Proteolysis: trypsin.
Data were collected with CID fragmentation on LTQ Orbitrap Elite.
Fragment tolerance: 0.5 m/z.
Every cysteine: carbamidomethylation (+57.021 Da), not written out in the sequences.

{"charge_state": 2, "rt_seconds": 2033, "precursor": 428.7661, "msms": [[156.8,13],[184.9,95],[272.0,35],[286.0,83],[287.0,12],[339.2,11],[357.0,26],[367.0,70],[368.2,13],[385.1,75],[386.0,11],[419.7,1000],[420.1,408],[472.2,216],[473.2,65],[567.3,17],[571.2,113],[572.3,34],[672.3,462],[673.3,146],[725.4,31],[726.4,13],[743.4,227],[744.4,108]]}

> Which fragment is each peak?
{"y3 +IPR": 385.1, "y6 +SVT": 672.3, "y7 +A": 743.4, "b2 +LA": 184.9, "b5 +SVT": 472.2, "y3-18": 367.0, "y7-18": 725.4, "prec-18^2+": 419.7, "y3 iso1": 386.0, "b5 iso1": 473.2, "y6 iso1": 673.3, "y7 iso1": 744.4}

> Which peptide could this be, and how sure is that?
LASVTIPR 98%

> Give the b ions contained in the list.
b2 and b5.